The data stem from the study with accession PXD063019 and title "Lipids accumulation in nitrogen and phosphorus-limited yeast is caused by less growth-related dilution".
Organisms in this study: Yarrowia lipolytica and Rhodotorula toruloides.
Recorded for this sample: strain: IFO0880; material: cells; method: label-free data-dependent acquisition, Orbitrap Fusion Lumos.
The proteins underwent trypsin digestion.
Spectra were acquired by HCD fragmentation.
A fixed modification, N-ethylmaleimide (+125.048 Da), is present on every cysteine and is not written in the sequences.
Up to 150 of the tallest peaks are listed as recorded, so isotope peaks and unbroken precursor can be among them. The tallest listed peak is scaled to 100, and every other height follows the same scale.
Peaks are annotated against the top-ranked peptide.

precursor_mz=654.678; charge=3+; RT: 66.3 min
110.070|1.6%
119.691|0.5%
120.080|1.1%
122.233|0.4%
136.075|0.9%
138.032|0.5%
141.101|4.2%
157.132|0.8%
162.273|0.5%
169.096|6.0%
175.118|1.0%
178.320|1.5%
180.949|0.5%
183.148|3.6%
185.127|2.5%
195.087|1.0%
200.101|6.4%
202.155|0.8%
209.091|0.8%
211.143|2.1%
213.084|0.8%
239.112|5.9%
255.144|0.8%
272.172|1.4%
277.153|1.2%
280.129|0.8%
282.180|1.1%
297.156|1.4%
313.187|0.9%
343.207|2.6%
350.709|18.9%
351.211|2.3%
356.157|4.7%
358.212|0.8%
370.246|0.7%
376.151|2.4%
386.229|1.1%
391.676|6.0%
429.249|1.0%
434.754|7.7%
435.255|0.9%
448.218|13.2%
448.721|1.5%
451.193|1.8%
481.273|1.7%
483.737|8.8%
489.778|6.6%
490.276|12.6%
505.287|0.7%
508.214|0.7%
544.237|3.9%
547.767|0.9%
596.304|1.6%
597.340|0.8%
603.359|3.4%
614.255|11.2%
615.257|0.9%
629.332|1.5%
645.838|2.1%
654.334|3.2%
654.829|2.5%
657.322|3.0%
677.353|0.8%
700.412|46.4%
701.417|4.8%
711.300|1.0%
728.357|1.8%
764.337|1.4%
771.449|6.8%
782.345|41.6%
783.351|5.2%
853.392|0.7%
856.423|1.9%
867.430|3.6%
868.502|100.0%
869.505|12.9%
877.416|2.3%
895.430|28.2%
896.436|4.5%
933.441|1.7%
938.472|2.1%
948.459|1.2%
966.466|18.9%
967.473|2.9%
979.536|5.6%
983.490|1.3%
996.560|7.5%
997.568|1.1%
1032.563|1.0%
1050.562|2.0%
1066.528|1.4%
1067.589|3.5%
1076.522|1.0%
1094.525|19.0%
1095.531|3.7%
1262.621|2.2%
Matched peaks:
- y1, 175.12
- y2, 272.17
- y3, 343.21
- y4, 490.28
- y5, 603.36
- y6, 700.41
- y6^2, 350.71
- y7, 771.45
- y7^2, 386.23
- y8, 868.50
- y8^2, 434.75
- y9, 996.56
- y10, 1067.59
- b2, 239.11
- b4, 451.19
- b5, 614.26
- b6^2, 356.16
- b7, 782.35
- b7^2, 391.68
- b8, 895.43
- b8^2, 448.22
- b9, 966.47
- b9^2, 483.74
- b10, 1094.53
- b10^2, 547.77
- b12, 1262.62
- y2-NH3, 255.14
- y9-NH3, 979.54
- y10-NH3, 1050.56
- b7-H2O, 764.34
- b8-H2O, 877.42
- b9-H2O, 948.46
- b10-H2O, 1076.52
- a8, 867.43
- a9, 938.47
- a10, 1066.53
- int. PA-CO, 141.10
- int. AL-CO, 157.13
- int. PA, 169.10
- int. PI-CO, 183.15
- int. AL, 185.13
- int. AQ, 200.10
- int. PI, 211.14
- int. PAL, 282.18
- int. AQP, 297.16
- int. LAQ, 313.19
- int. PIF, 358.21
- int. PDY, 376.15
- int. APIF, 429.25
- int. PALAQ, 481.27
- int. PDYPA, 544.24
- int. PAPIFA, 597.34
- int. PDYPAL, 657.32
- Imm-H, 110.07
- Imm-F, 120.08
- Imm-Y, 136.08
- y6^2 iso1, 351.21
- y8^2 iso1, 435.26
- b8^2 iso1, 448.72
- b5 iso1, 615.26
- y6 iso1, 701.42
- b7 iso1, 783.35
- y8 iso1, 869.51
- b8 iso1, 896.44
- b9 iso1, 967.47
- y9 iso1, 997.57
- b10 iso1, 1095.53
Likeliest peptide: THPDYPALAQPAPIFAPR, probability 99%
PTMs: none
Chemical formula: C92H136N24O24
Theoretical neutral mass: 1961.0159 Da
Intensity explained: 92%
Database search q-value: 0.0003
Source protein: Uncharacterized protein (FGENESH: predicted gene_12.83, A0A0K3CMY3)
Species: Rhodotorula toruloides
Precursor neutral mass: 1961.012 Da
Stretches of unproven order: T1-H2, P3-D4